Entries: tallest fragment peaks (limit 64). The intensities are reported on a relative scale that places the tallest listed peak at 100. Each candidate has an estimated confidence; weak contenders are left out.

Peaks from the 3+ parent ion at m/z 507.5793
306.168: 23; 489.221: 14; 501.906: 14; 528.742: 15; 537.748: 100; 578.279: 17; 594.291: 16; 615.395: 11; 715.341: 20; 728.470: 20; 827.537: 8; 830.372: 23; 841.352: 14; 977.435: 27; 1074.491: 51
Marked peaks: 578.279 y5, 715.341 y6 +H, 830.372 y7 +D, 977.435 y8 +F, 489.221 y8^2, 1074.491 y9 +P, 537.748 y9^2, 594.291 y10^2 +L, 528.742 y9-H2O^2, 501.906 prec-NH3^3
Suggested sequence: WFLPFDHSQESK
Confidence: firm, 99%
Modified residues: none
Formula: C72H97N17O20
Calculated mass: 1519.7096 Da
Precursor mass error: +4.3 ppm
Matched intensity: 80%
Stretches of unproven order: W1-F2, S8-K12

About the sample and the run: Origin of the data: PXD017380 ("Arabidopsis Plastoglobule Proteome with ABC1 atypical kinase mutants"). The sample comes from Arabidopsis thaliana. Recorded for this sample: strain: Col-0; time: 2.5 weeks growth; medium: soil, 16 hour photoperiod. Digestion: trypsin. Recorded on Q Exactive.